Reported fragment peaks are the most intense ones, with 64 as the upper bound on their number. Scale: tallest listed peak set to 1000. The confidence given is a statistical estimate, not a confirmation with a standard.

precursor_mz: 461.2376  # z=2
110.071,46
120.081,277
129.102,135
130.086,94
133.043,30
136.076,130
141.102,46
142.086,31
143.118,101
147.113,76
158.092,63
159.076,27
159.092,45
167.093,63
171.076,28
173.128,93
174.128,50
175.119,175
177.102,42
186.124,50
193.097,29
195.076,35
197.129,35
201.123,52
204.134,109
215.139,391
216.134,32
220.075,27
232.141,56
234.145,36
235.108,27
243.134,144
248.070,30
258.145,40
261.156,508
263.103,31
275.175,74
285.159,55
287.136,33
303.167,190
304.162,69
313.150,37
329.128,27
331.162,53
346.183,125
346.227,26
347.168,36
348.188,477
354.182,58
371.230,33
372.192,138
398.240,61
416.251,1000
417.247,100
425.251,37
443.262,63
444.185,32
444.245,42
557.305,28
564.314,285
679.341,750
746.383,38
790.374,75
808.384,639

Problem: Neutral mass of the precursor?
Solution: Evaluating 2 × (m/z − 1.00728) gives 920.461 Da.

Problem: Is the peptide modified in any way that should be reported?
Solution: Yes. To be listed: deamidation on Q2 and deamidation on N3.

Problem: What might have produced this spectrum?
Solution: IQ(deam)N(deam)FEIR (prob. 0.95)

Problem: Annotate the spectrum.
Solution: immonium F (120.08), y1-NH3 (158.09), y1 (175.12), a2 (215.14), b2 (243.13), y3 (417.25), y4 (564.31), y5 (679.34), y6-H2O (790.37), y6 (808.38)